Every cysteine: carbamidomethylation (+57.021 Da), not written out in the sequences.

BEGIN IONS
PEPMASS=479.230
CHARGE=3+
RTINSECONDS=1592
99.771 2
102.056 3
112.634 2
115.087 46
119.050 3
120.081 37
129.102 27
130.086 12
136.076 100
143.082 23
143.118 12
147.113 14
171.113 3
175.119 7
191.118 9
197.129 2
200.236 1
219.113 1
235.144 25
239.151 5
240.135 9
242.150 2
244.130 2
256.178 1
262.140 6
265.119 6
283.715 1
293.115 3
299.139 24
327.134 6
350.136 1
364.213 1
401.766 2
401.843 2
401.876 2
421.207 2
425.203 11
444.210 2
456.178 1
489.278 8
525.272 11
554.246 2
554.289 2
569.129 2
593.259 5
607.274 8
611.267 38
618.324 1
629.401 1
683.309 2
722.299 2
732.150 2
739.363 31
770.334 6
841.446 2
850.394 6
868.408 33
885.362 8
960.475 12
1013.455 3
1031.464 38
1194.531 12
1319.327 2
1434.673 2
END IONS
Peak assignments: 147.113 is y1 +K; 262.140 is y2 +D; 425.203 is y3 +Y; 554.246 is y4 +E; 611.267 is y5 +G; 739.363 is y6 +K; 868.408 is y7 +E; 1031.464 is y8 +Y; 1194.531 is y9 +Y; 143.082 is b2 +AA; 242.150 is b3 +V; 129.102 is y1-H2O; 130.086 is y1-NH3; 244.130 is y2-H2O; 593.259 is y5-H2O; 850.394 is y7-H2O; 1013.455 is y8-H2O; 115.087 is a2; 143.118 is internal AV-CO; 171.113 is internal AV; 265.119 is internal YE-CO; 293.115 is internal YE; 299.139 is internal YY-CO; 327.134 is internal YY; 350.136 is internal GEY; 421.207 is internal YEK; 444.210 is internal EKGE; 456.178 is internal YYE; 102.056 is imm(E); 136.076 is imm(Y)
Ranked matches: {"AAVYYEKGEYDK": "99%"}
Molecular formula: C66H94N14O22; Calculated mass: 1434.6667 Da; Intensity explained: 72%; Cleavages seen: 10 of 11; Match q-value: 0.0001; Protein match: Stress-induced-phosphoprotein 1 (G4VPU9)

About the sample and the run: The sample under study is from Schistosoma mansoni. The sample: material: esophageal fragment; time: adult, 45 days after mouse infection. Digestion enzyme: trypsin.